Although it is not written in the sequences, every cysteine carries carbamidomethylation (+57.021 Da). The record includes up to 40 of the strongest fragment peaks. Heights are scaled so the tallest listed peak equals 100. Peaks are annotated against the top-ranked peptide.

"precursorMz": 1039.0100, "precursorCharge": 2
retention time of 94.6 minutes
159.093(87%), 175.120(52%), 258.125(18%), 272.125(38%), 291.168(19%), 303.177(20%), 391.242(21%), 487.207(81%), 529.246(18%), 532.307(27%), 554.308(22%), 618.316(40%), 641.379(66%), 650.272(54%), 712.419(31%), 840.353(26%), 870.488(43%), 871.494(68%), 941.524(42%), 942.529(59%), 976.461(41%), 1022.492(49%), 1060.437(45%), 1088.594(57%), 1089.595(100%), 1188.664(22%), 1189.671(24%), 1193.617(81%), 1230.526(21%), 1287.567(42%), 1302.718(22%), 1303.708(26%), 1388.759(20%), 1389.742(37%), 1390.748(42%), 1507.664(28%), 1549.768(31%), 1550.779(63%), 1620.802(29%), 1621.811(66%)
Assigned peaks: [(175.120, "y1"), (303.177, "y2"), (641.379, "y5"), (712.419, "y6"), (870.488, "y8"), (941.524, "y9"), (1088.594, "y10"), (272.125, "b3"), (529.246, "b5"), (159.093, "immonium W")]
Suggested sequence: EAAWACSNVFAGTAPQIQR, 99%
Formula: C90H137N27O28S
Theoretical neutral mass: 2075.9847 Da
Mass error: +10.0 ppm
Matched intensity: 27%
Backbone bonds with an ion: 9 of 18
Source protein: Importin subunit alpha (101747136, A0A8R1WMV6)
Protein positions: 334-352
Protein's organism: Bombyx mori
Neutral mass: 2076.005 Da
Order not shown by the fragments: E1-A3, W4-A5, C6-V9, G12-T13, P15-I17

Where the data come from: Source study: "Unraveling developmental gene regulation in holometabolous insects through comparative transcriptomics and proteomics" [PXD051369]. The sample derives from Bombyx mori. Recorded for this sample: material: whole animal; time: egg, freshly laid (white); stage: egg. The digest was prepared with trypsin. Spectra were acquired by HCD fragmentation; the instrument was Orbitrap Exploris 480.